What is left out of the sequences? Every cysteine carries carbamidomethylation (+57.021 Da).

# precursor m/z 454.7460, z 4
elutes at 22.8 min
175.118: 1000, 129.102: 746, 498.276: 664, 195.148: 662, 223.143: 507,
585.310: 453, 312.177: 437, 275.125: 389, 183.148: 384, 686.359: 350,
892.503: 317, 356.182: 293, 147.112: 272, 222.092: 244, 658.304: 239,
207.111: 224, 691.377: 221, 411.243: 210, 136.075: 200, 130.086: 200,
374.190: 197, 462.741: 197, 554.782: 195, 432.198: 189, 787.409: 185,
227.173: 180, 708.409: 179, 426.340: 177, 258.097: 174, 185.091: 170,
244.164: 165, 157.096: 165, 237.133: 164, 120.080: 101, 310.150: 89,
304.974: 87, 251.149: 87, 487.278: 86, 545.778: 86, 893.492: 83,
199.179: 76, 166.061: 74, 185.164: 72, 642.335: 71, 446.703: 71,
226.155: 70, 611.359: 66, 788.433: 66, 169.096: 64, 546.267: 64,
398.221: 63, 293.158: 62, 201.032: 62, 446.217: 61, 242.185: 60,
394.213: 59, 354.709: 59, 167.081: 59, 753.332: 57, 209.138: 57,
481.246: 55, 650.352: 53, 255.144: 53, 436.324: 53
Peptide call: HHVLQTAHPSPLSVHR (confidence 99%)
Mods: none
Molecular formula: C80H126N28O21
Monoisotopic mass: 1814.9652 Da
Precursor mass error: -5.7 ppm
Protein: Uracil-DNA glycosylase (Ung, P97931)
Residues: 263-278
Species: Mus musculus
Residues the ladder does not order: Q5-A7
What each peak is: internal PS-CO = 157.096; internal PS-H2O = 167.081; y1 = 175.118; internal PS = 185.091; internal HV-CO = 209.138; internal HV = 237.133; b2 = 275.125; internal TAH = 310.150; y2 = 312.177; y6++ = 354.709; b3-H2O = 356.182; b3 = 374.190; b7++ = 394.213; y7++ = 398.221; y3 = 411.243; b8++ = 462.741; y4-NH3 = 481.246; b4 = 487.278; y4 = 498.276; b10-H2O++ = 545.778; b10-NH3++ = 546.267; b10++ = 554.782; y5 = 611.359; y6-NH3 = 691.377; y6 = 708.409; b7 = 787.409; y8 = 892.503

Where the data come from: The sample comes from Mus musculus. Recorded for this sample: material: male germ cells; fraction: fraction 5. Proteins were proteolysed with trypsin. How were the spectra acquired? On Q Exactive HF, using HCD.